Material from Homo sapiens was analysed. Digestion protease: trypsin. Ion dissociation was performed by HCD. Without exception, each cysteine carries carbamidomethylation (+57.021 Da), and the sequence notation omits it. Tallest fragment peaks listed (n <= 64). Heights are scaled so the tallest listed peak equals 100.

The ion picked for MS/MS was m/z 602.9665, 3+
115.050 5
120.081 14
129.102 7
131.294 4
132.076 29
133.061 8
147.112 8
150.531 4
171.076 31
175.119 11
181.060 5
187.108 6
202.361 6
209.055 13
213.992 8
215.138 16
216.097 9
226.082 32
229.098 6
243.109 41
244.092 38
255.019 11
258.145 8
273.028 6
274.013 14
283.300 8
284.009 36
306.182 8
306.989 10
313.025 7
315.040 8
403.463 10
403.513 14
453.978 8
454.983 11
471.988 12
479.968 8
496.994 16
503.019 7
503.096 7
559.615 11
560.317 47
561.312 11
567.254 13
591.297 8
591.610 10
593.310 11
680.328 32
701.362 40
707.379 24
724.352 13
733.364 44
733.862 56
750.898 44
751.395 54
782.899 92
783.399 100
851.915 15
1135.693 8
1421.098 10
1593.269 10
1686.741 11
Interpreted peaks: y(1) +R at 175.12, y(5) at 560.32, y(6) +F at 707.38, y(12)^2 at 733.36, y(13)^2 +V at 782.90, b(2) +NQ at 243.11, y(12)-64^2 at 701.36, y(12)-18^2 at 724.35, y(13)-64^2 at 750.90, b(2)-17 at 226.08, int(GSL) at 258.15, imm F at 120.08, y(12)^2 13C at 733.86, y(13)-64^2 13C at 751.40, y(13)^2 13C at 783.40
ID: NQVERPQM[Oxidation]TFGSLQR
Probability correct: 90%
Molecular formula: C75H123N25O25S | Mass error: -3.6 ppm | From protein: Protein SSX4 (SSX4, O60224) | Species: Homo sapiens | Neutral mass: 1805.878 Da | Order not shown by the fragments: N1-Q2, E4-T9, G11-Q14